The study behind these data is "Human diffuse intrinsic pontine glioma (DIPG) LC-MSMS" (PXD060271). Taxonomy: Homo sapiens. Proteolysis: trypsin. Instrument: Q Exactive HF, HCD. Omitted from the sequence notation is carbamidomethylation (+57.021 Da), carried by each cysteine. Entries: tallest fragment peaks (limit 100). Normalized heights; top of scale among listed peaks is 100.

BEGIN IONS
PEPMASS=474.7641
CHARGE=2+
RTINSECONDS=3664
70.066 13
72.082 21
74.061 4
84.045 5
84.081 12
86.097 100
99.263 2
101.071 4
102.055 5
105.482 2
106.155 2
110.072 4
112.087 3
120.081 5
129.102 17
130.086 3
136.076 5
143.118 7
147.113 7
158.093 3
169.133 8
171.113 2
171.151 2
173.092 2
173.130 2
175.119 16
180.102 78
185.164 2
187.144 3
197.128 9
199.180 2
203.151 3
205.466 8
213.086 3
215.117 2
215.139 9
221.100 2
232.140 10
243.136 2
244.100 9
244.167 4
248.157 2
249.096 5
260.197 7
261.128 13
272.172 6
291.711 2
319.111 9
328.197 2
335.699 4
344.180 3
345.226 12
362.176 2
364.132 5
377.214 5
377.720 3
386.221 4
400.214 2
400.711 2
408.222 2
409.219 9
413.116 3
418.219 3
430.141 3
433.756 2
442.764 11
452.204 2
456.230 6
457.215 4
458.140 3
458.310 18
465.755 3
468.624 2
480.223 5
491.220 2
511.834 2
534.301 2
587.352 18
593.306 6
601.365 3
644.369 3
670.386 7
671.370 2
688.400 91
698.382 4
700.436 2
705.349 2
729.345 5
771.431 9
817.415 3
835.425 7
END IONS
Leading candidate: LM[Oxidation]TEILGR, probability 0.99
Mods: oxidation on M2 | Formula: C40H73N11O13S | Explained intensity: 54% | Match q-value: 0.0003 | Source protein: Cleavage and polyadenylation specificity factor subunit 5 (NUDT21, O43809) | Organism: Homo sapiens | Precursor neutral mass: 947.514 Da | Order not fixed by the main ion series: none
Identified fragments: y_1 at 175.119 | y_2 at 232.140 | y_3 at 345.226 | y_4 at 458.310 | y_5 at 587.352 | y_6 at 688.400 | y_7 at 835.425 | y_7++ at 418.219 | b_2 at 261.128 | b_3 at 362.176 | b_4 at 491.220 | y_1-NH3 at 158.093 | y_2-NH3 at 215.117 | y_3-NH3 at 328.197 | y_6-H2O at 670.386 | y_6-NH3 at 671.370 | y_6-H2O++ at 335.699 | y_7-H2O at 817.415 | y_7-CH4SO++ at 386.221 | y_7-H2O++ at 409.219 | b_2-CH4SO at 197.128 | prec-CH4SO++ at 442.764 | prec-H2O++ at 465.755 | internal LG-CO at 143.118 | internal LG at 171.113 | internal EI-CO at 215.139 | internal EI at 243.136 | internal TEI at 344.180 | imm(T) at 74.061 | imm(E-H2O) at 84.045 | imm(L/I) at 86.097 | imm(E) at 102.055 | imm(R-NH3) at 112.087